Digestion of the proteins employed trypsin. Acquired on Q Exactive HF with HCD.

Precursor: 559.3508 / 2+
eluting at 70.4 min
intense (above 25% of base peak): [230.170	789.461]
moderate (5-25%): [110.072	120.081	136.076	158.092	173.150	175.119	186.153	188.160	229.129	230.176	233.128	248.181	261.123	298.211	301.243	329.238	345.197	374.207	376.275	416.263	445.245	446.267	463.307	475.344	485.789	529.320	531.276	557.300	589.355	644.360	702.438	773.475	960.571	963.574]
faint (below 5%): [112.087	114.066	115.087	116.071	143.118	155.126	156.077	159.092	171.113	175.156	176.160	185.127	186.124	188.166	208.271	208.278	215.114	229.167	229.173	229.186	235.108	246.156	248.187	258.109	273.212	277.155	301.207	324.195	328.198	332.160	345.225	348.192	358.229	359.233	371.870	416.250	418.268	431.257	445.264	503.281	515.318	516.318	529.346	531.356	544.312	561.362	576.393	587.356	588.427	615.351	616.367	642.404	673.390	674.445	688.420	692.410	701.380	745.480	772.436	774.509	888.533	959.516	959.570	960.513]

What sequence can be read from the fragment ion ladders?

Taking the precursor at m/z 559.3508 with its charge of 2+, we get a neutral mass of 1116.687 Da.

For the y series, read from the C-terminus and start from water plus a proton (19.018):
y1 175.119: +156.101 = R
y2 246.156: +71.037 = A
y3 345.225: +99.069 = V
y4 416.263: +71.038 = A
y5 529.346: +113.083 = L/I
y6 692.410: +163.064 = Y
y7 789.461: +97.051 = P
Taking the last y ion from MH+ leaves 328.23 = V with the terminal +229.16

With a proton (1.007) as the starting point, the b ladder from the N-terminus reads:
b1 329.238: +328.231 = V with the terminal +229.16
b3 589.355: +260.117 = a gap consistent with L/I + M(+15.99), or P + Y
b4 702.438: +113.083 = L/I
b5 773.475: +71.037 = A
The last b ion falls 326.21 short of MH+ minus water, which corresponds to an unresolved gap

Assigned peptide (tmt)-VPYLAVAR, theoretical mass 1116.686 Da. The steps do not tell L from I, so the letters chosen there are not shown by the ladders.

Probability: 0.99
Assigned peaks:
112.09,immonium R-17
136.08,immonium Y
158.09,y1-17
175.12,y1
229.13,y2-17
230.17,cleaved tag
246.16,y2
301.24,a1
328.20,y3-17
329.24,b1
345.23,y3
348.19,internal YLA
374.21,internal PYL
416.26,y4
445.25,internal PYLA
529.35,y5
544.31,internal PYLAV
561.36,a3
589.36,b3
615.35,internal PYLAVA
674.45,a4
692.41,y6
702.44,b4
745.48,a5
772.44,y7-17
773.48,b5
789.46,y7